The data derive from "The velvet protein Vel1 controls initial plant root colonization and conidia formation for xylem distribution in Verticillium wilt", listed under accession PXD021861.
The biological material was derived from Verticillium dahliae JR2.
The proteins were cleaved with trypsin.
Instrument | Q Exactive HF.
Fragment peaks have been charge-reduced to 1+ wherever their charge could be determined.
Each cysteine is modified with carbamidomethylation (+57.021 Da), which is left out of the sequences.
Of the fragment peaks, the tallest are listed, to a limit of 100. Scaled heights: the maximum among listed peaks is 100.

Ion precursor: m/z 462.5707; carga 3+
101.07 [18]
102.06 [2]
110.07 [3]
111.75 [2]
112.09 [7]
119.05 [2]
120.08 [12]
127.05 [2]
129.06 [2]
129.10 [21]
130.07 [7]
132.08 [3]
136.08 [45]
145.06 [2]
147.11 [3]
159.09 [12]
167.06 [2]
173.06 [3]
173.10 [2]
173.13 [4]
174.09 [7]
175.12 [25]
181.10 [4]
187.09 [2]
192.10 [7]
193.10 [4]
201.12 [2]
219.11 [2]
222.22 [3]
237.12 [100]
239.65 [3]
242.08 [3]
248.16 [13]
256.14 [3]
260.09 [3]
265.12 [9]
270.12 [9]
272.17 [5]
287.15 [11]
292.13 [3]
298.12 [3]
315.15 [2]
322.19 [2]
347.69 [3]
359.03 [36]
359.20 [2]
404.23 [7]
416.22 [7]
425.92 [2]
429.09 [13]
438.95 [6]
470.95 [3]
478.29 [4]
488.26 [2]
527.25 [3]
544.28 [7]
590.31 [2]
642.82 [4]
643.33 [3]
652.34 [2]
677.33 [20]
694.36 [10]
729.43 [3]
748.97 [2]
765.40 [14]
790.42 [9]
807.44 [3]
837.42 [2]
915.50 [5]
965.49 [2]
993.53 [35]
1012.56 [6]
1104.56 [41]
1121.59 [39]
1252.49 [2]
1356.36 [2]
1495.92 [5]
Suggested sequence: TYQWLSEFRR
Estimated probability: 0.99
Also possible: none close
Modified residues: none
Explained intensity: 63%
Bond coverage: 7 of 9
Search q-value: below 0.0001
Precursor neutral mass: 1384.690 Da
Assignments: immonium Q (101.07), immonium E (102.06), immonium R-NH3 (112.09), immonium F (120.08), immonium Y (136.08), immonium W (159.09), internal-LS-CO (173.13), y1 (175.12), internal-LS (201.12), a2 (237.12), y3²⁺ (239.65), b2 (265.12), internal-QW-CO (287.15), internal-YQ (292.13), internal-QW (315.15), y5²⁺ (347.69), y6²⁺ (404.23), y3 (478.29), y7-H2O²⁺ (488.26), y4-NH3 (590.31), y9²⁺ (642.82), y5-NH3 (677.33), y5 (694.36), y6-NH3 (790.42), y6 (807.44), y7 (993.53), y8-NH3 (1104.56), y8 (1121.59)